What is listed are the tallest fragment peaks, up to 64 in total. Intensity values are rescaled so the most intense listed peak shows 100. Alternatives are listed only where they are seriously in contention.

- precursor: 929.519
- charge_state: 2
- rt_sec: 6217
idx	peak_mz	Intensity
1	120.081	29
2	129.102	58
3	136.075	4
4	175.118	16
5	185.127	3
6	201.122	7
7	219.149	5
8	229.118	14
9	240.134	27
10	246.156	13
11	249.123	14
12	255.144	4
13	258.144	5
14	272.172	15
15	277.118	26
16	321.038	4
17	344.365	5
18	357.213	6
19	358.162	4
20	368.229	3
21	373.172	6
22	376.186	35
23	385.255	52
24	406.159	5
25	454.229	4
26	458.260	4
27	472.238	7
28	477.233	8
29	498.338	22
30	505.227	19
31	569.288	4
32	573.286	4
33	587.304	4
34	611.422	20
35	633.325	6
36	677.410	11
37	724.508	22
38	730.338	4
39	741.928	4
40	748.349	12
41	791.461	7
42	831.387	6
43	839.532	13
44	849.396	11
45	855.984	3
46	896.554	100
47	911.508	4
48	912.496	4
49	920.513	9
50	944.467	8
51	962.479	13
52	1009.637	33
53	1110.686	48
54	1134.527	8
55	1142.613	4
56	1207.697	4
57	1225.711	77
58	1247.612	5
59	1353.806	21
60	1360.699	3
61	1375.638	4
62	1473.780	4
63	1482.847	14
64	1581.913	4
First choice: FEVEKDTIGDIIILPR
Estimated probability: 99%
Molecular formula: C85H140N20O26; Bond coverage: 15 of 15; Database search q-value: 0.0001; Source protein: Glycerol-3-phosphate acyltransferase (plsB, P58130); Measured neutral mass: 1857.023 Da; Stretches of unproven order: none
Peak assignments:
896.554  y8
1225.711  y11
385.255  y3
1110.686  y10
376.186  b3
1009.637  y9
120.081  immonium F
240.134  internal-EK-H2O
277.118  b2
724.508  y6
498.338  y4
1353.806  y12
611.422  y5
505.227  b4
175.118  y1
272.172  y2
1482.847  y13
229.118  internal-EV
249.123  a2
962.479  b8
839.532  y7
748.349  b6
849.396  b7
677.410  y12++
920.513  p-H2O++
944.467  b8-H2O
1134.527  b10
477.233  a4
201.122  internal-EV-CO
472.238  internal-VEKD
791.461  y14++
373.172  internal-EKD
633.325  b5
357.213  internal-VEK
831.387  b7-H2O
258.144  internal-EK
1247.612  b11
741.928  y13++
1473.780  b13
458.260  internal-KDTI
730.338  b6-H2O
1581.913  y14
1207.697  y11-H2O
358.162  internal-EVE
255.144  y2-NH3
368.229  y3-NH3
855.984  y15++
1360.699  b12

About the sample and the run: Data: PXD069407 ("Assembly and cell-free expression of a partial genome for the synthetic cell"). A multicistronic plasmid carrying several genes relevant to a synthetic cell, forming a partial minimal genome, was expressed in the recombinant PURE cell-free system. Recorded for this sample: material: cell-free expression reaction (PURE system); time: 16 h at 37 °C; extract: tryptic digest. Peptides were generated by digestion with trypsin. Spectra from Q Exactive.